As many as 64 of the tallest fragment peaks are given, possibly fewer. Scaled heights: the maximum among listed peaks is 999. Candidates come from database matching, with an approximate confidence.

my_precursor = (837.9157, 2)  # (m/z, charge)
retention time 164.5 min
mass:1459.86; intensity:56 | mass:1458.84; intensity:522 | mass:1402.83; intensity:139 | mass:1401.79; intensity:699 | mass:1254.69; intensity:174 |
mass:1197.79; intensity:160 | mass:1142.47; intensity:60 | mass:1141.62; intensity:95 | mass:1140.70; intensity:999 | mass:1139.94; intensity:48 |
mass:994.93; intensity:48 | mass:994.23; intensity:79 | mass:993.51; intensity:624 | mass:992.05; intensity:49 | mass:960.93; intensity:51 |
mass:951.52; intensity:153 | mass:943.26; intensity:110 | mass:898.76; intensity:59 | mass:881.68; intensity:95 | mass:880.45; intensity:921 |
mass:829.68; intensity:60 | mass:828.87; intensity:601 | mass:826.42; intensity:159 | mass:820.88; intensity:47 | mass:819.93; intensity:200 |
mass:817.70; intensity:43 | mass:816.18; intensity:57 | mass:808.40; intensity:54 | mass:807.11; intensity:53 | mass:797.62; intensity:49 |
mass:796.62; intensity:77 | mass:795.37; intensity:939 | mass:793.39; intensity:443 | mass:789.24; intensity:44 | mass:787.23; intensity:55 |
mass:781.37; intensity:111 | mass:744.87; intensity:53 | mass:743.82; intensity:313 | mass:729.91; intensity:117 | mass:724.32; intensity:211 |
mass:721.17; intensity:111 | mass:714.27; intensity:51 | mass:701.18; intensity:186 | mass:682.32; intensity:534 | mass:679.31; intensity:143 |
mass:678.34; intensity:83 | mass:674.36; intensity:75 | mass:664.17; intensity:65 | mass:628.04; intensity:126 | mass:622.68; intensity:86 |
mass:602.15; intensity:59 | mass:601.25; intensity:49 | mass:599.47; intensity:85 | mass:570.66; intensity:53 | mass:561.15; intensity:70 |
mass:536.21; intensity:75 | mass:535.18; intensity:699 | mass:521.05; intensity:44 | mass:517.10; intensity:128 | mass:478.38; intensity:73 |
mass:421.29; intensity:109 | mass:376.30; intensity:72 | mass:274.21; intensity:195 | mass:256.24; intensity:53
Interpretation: [+229.1629]-DDTYGVLFGGFGPT
Probability correct: 0.99
Modifications: a TMT 6/10/11-plex tag on the N-terminus
Formula: C75[13C]4H112N15[15N]O24
Error: +1.7 ppm
Share of listed intensity explained: 66%
Cleavages seen: 9 of 13
Source protein: CRE-TAG-53 protein (PAPYR_2922, A0ABQ8UND7)
Residues: 44-57
Species: Paratrimastix pyriformis
Measured neutral mass: 1673.817 Da
Peptide ends: one end was not made by the enzyme
Residues the ladder does not order: D1-Y4, P13-T14
Fragment assignments: y3-H2O = 256.24, y3 = 274.21, y4 = 421.29, y5 = 478.38, y6 = 535.18, y6 iso1 = 536.21, y7 = 682.32, b4 = 724.32, b5 = 781.37, y8 = 795.37, p-H2O++ = 828.87, b6 = 880.45, y10 = 951.52, b7 = 993.51, b8 = 1140.70, b8 iso1 = 1141.62, b10 = 1254.69, b11 = 1401.79, b11 iso1 = 1402.83, b12 = 1458.84, b12 iso1 = 1459.86

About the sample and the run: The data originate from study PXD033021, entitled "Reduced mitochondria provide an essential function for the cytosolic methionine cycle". Origin (species): Paratrimastix pyriformis. Sample details: material: cells; tmt channels: differential centrifugation subcellular fractions (LOPIT). Digestion: trypsin. Instrument used: Orbitrap Fusion. Fragmentation used: CID. Fragments were measured at unit resolution, so match them within 0.5 m/z.